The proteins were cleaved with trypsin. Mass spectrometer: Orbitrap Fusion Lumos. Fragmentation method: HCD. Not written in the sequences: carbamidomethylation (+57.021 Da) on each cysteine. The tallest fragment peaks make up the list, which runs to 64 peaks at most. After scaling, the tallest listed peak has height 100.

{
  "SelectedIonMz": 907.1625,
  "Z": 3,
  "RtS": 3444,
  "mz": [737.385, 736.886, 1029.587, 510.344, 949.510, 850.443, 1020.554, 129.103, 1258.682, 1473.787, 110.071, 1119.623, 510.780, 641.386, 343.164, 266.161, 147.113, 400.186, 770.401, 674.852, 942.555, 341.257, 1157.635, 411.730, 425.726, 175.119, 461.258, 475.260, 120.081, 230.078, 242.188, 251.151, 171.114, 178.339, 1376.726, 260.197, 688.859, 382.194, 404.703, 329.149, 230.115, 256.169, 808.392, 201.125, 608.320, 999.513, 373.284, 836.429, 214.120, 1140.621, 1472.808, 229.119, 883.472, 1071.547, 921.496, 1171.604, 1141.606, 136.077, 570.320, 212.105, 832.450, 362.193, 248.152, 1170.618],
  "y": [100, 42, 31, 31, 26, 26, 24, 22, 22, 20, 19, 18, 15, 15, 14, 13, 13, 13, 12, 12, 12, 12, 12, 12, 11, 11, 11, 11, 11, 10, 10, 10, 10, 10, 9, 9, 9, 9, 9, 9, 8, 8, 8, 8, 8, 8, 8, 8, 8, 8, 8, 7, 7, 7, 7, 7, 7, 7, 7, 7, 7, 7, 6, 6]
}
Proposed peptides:
1. HKNEVEIVAVNDLTQSSTLMHLLK (confidence 0.99)
PTMs: none
Error: +10.4 ppm
Bonds covered: 17 of 23
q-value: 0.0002
Order not fixed by the main ion series: H1-K2, E4-V5, E6-I7, N11-D12, S17-L19
Ions assigned: {"1029.587": "y9+", "510.344": "y4+", "949.510": "b8+", "850.443": "b7+", "1020.554": "b9+", "129.103": "y1-H2O+", "1258.682": "y11+", "110.071": "H immonium", "1119.623": "b10+", "510.780": "b9++", "641.386": "y5+", "343.164": "NEV internal", "266.161": "b2+", "147.113": "y1+", "400.186": "AVND internal", "674.852": "b12++", "942.555": "y8+", "1157.635": "y10+", "425.726": "b7++", "475.260": "b8++", "230.078": "ND internal", "242.188": "y2-H2O+", "251.151": "HL internal", "171.114": "VA internal", "260.197": "y2+", "382.194": "LMH internal", "329.149": "VND internal", "230.115": "TQ internal", "201.125": "EV-CO internal", "608.320": "b5+", "373.284": "y3+", "214.120": "VN internal", "1140.621": "y10-NH3+", "229.119": "EV internal", "570.320": "y10-H2O++", "212.105": "TQ-H2O internal", "362.193": "b3-H2O+", "248.152": "b2-H2O+", "1170.618": "y21++"}